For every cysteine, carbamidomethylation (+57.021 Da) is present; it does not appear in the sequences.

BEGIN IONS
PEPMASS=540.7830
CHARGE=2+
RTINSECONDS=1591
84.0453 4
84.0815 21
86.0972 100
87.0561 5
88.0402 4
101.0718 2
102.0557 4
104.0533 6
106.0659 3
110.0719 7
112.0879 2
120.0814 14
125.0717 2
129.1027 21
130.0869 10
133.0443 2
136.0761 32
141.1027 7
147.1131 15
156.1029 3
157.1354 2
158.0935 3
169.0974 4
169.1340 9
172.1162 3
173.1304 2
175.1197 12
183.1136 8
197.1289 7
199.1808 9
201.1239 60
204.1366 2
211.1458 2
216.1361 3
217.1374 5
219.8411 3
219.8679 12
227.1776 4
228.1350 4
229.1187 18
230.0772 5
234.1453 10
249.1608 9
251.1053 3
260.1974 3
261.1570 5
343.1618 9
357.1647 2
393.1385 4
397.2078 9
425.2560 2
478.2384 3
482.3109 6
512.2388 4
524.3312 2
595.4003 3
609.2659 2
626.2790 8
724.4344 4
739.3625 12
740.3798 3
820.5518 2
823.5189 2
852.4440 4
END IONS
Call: DLILNDYSK 99%
Chemical formula: C48H77N11O17
Calculated monoisotopic mass: 1079.5499 Da
Precursor mass error: +1.4 ppm
Matched intensity: 67%
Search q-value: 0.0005
Protein: Pre-mRNA-processing-splicing factor 8, putative (PF3D7_0405400, Q8I1X5)
Residues: 2683-2691
Taxon: Plasmodium falciparum
Order not fixed by the main ion series: D1-L2
Fragment assignments: y1+ = 147.1131; y2+ = 234.1453; y3+ = 397.2078; y4+ = 512.2388; y5+ = 626.2790; y6+ = 739.3625; y7+ = 852.4440; b2+ = 229.1187; y1-H2O+ = 129.1027; y1-NH3+ = 130.0869; y2-H2O+ = 216.1361; a1+ = 88.0402; a2+ = 201.1239; internal-LI-CO = 199.1808; internal-LI = 227.1776; internal-LN = 228.1350; internal-ND = 230.0772; internal-YS = 251.1053; internal-LND = 343.1618; internal-NDY = 393.1385; imm. K-NH3 = 84.0815; imm. L/I = 86.0972; imm. N = 87.0561; imm. Y = 136.0761

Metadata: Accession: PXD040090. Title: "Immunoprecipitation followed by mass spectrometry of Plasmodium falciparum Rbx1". Sample: Plasmodium falciparum 3D7. The sample: genotype: episomal PfRbx1-myc expression; treatment: Myc-Trap immunoprecipitation; extract: anti-Myc immunoprecipitate eluate. Peptides were produced with trypsin as the protease. The instrument was Q Exactive HF, and the fragmentation method was HCD.